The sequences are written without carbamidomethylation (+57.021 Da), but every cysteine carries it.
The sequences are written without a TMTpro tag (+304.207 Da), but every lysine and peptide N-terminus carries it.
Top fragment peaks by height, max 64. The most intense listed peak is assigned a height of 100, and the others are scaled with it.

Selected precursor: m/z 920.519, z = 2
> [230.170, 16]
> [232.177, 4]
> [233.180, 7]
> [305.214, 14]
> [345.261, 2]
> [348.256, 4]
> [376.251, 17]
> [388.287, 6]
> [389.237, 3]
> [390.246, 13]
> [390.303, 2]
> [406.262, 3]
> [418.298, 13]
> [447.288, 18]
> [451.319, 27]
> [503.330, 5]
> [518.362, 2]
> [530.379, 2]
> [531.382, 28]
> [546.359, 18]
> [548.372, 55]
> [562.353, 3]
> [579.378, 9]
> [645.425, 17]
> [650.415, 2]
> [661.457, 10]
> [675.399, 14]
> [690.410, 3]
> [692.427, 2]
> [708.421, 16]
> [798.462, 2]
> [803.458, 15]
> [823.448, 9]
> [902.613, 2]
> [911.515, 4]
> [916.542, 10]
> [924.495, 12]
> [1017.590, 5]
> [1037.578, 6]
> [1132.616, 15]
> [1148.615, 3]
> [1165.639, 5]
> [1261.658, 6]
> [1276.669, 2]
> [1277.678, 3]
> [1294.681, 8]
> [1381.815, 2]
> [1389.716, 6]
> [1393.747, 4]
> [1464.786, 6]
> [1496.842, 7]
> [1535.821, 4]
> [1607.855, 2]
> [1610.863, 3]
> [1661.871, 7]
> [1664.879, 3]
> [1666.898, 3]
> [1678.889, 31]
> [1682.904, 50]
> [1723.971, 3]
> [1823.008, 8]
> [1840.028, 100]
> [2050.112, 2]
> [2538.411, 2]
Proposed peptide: AAVEQLTDEQK - 99%
PTMs: only the fixed ones | Intensity explained: 53% | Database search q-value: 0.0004 | Protein match: Calglandulin (TNNC1, A0A9F2R9L1) | Location: 7-17 | Taxon: Python bivittatus | Neutral mass: 1839.023 Da | Order taken from the database: none
Explained peaks: {"305.21": "intact tag", "348.26": "a1", "376.25": "b1", "447.29": "b2", "451.32": "y1", "518.36": "a3", "546.36": "b3", "562.35": "y2-NH3", "579.38": "y2", "675.40": "b4", "690.41": "y3-H2O", "708.42": "y3", "803.46": "b5", "823.45": "y4", "911.52": "precursor-H2O^2+", "916.54": "b6", "924.50": "y5", "1017.59": "b7", "1037.58": "y6", "1132.62": "b8", "1148.62": "y7-NH3", "1165.64": "y7", "1261.66": "b9", "1276.67": "y8-H2O", "1277.68": "y8-H2O isotope", "1294.68": "y8", "1389.72": "b10", "1393.75": "y9", "1464.79": "y10", "1840.03": "precursor"}

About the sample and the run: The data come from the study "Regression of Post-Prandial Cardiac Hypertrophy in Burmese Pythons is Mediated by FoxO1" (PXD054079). Organism: Python bivittatus. Experimental condition: material: heart ventricle tissue; mixed: pooled feeding timepoints (TMT multiplex). Protein digestion was performed with trypsin. Data acquired on Q Exactive HF-X. Multiply charged fragments may be listed at their singly charged m/z, since the data were charge-deconvoluted.